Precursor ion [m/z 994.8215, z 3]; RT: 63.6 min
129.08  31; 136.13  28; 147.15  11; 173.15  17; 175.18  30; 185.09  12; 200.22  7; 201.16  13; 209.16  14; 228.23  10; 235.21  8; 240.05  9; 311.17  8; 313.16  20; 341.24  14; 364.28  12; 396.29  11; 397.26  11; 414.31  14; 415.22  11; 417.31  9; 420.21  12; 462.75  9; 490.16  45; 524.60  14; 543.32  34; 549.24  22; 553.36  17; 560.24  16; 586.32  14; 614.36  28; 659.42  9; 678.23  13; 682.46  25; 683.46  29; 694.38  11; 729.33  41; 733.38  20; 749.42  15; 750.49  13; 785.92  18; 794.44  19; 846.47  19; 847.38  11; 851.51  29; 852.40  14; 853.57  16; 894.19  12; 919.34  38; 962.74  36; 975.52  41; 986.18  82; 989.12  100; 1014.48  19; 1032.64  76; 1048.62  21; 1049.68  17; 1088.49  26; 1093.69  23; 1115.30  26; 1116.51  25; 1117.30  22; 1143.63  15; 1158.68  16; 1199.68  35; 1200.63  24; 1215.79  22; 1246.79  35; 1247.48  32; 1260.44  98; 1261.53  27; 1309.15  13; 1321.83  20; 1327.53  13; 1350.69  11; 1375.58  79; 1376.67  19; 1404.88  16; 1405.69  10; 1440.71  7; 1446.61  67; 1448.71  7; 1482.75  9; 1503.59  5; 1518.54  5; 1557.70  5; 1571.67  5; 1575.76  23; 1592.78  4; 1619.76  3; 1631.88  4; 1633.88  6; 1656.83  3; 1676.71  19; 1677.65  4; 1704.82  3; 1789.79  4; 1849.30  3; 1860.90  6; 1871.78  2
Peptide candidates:
#1 ALRPDEDRLSPLHSVYVDQWDWER (high, 98%)
Mods: none | Elemental formula: C133H196N38O41 | Precursor mass error: +0.2 ppm | Backbone bonds with an ion: 10 of 23 | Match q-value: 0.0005 | Precursor neutral mass: 2981.443 Da
Fragment assignments: y1 = 175.18; y3 = 490.16; y5²⁺ = 396.29; y6 = 919.34; y12 = 1619.76; y17²⁺ = 1093.69; y17³⁺ = 729.33; y19²⁺ = 1215.79; y21²⁺ = 1321.83; b2 = 185.09; b3 = 341.24; b5 = 553.36; b14²⁺ = 794.44; b18²⁺ = 1032.64; b21²⁺ = 1246.79; b23²⁺ = 1404.88; b4-H2O = 420.21; b9-H2O = 1048.62; a3 = 313.16; b12²⁺ or b6 = 682.46; y11 or b13-H2O = 1482.75; prec-H2O³⁺ = 989.12; immonium Y = 136.13; b9-H2O M+1 = 1049.68

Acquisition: Protease for the digest: trypsin. Spectra from Orbitrap Fusion, fragmentation method HCD. Fragments were measured at unit resolution, so match them within 0.5 m/z.